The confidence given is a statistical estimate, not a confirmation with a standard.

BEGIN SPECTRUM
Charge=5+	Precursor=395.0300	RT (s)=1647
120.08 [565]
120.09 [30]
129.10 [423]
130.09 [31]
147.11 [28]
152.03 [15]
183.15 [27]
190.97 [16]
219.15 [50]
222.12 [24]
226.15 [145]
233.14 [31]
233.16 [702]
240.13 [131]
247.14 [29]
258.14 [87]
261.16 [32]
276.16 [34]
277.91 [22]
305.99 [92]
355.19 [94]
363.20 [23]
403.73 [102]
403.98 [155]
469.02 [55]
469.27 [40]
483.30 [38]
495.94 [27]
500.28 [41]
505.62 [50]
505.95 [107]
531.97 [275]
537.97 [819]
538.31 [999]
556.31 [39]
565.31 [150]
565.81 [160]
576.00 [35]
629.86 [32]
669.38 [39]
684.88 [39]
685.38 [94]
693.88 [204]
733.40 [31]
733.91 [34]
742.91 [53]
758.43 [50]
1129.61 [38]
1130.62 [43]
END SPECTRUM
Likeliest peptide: VFIPKEKPIETRKEEK (90%)
Modifications: none | Chemical formula: C90H151N23O26 | Protein: Tropomodulin-2 (TMOD2, Q9NZR1) | Residues: 97-112 | Organism: Homo sapiens | Neutral mass: 1970.114 Da | Order taken from the database: V1-F2, E6-K7, P8-E14
Labelled peaks:
imm F: 120.08
y_1-H2O: 129.10
y_1-NH3: 130.09
y_1: 147.11
a_2: 219.15
b_2: 247.14
y_2-H2O: 258.14
y_2: 276.16
internal PKE: 355.19
internal PKEK: 483.30
internal IETR: 500.28
y_12^3: 505.62
y_13^3: 537.97
y_13^3 isotope: 538.31
y_9-H2O^2: 556.31
y_9^2: 565.31
y_9^2 isotope: 565.81
y_11-H2O^2: 684.88
y_11-NH3^2: 685.38
y_11^2: 693.88
y_9: 1129.61
y_9 isotope: 1130.62

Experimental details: Source organism: Homo sapiens. Protein digestion was performed with trypsin. Fragmented by HCD.